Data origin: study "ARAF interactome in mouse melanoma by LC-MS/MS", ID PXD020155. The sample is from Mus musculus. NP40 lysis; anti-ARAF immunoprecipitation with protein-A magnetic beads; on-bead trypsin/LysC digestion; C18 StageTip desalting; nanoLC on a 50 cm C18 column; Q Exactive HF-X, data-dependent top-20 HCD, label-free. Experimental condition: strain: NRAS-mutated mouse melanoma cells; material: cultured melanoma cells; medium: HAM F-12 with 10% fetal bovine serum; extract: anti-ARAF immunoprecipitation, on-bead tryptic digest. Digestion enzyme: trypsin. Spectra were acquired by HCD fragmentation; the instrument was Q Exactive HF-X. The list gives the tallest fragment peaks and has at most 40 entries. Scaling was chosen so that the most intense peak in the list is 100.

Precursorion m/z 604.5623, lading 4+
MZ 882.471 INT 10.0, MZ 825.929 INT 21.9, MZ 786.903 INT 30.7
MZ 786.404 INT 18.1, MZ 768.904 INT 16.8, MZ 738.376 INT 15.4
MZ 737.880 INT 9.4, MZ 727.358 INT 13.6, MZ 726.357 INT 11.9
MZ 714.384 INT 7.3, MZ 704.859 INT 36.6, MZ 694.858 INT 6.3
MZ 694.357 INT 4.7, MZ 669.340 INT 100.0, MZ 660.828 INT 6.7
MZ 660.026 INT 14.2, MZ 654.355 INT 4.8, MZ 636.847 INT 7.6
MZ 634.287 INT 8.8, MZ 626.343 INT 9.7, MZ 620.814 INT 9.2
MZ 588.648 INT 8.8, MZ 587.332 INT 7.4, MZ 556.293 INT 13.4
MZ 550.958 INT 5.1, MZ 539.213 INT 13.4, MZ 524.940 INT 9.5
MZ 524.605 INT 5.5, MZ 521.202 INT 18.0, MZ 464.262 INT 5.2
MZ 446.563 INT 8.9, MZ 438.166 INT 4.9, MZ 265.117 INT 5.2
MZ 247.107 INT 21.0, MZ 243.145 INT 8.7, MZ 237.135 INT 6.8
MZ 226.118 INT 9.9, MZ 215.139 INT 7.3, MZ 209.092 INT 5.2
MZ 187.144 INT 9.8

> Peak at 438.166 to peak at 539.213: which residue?
They sit 101.047 apart, and that matches threonine (T) (residue mass 101.048).

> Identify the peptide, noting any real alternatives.
[Gln->pyro-Glu]-QYYTLLNKAPEYLHRFYGR
Estimated confidence: 0.99

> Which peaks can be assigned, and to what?
internal TL-CO at 187.144, internal TL at 215.139, internal NK at 243.145, a2 at 247.107, internal YT at 265.117, b3 at 438.166, y10^3+ at 446.563, b4-H2O at 521.202, b4 at 539.213, y13^3+ at 550.958, y8^2+ at 556.293, y14^3+ at 588.648, y9^2+ at 620.814, y15^3+ at 626.343, b5-H2O at 634.287, y16^3+ at 660.026, y10-NH3^2+ at 660.828, y10^2+ at 669.340, y11^2+ at 704.859, y17^3+ at 714.384, y12^2+ at 768.904, y13^2+ at 825.929, y14^2+ at 882.471